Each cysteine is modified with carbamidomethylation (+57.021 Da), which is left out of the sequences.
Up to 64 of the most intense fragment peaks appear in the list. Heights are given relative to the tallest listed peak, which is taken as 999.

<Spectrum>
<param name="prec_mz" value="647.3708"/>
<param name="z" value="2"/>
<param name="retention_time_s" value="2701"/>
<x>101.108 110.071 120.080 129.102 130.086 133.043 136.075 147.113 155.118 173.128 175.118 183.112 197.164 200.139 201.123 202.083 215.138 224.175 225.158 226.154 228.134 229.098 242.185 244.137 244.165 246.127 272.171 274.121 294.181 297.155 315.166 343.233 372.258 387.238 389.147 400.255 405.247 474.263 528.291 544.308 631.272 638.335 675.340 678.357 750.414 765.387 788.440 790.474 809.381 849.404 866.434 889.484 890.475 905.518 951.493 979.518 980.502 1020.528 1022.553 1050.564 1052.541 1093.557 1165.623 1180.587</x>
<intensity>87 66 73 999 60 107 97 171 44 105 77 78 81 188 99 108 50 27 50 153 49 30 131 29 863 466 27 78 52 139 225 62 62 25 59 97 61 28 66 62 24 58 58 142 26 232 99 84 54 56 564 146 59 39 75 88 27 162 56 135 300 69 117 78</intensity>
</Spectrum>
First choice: KLYTLMSNVPK
Reliability: 90%
Calculated mass: 1292.7162 Da
Precursor error: +8.3 ppm
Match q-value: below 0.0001
Protein: Bee-milk protein (100116091, A0A7M6UFA6)
Position in protein: 362-372
Protein's organism: Nasonia vitripennis
Measured neutral mass: 1292.727 Da
Order taken from the database: S7-N8
Explained peaks:
mz,ion
101.108,a1+
129.102,y1-H2O+
130.086,y1-NH3+
136.075,Imm-Y
147.113,y1+
224.175,b2-H2O+
225.158,b2-NH3+
226.154,y2-H2O+
242.185,b2+
244.165,y2+
343.233,y3+
387.238,b3-H2O+
405.247,b3+
544.308,y5+
675.340,y6+
750.414,b6+
788.440,y7+
889.484,y8+
951.493,b8+
1050.564,b9+
1052.541,y9+
1165.623,y10+
Probably co-isolated: ISNITSGFNNVK (2+), giving b2+ 201.123, b3+ 315.166, y4+ 474.263, y6+ 678.357, y7+ 765.387, y8+ 866.434, y9+ 979.518, y10+ 1093.557, y11+ 1180.587

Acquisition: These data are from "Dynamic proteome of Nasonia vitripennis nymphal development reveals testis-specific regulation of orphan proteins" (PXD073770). The specimen is from Nasonia vitripennis. Digestion protease: trypsin. These spectra were measured on Q Exactive HF.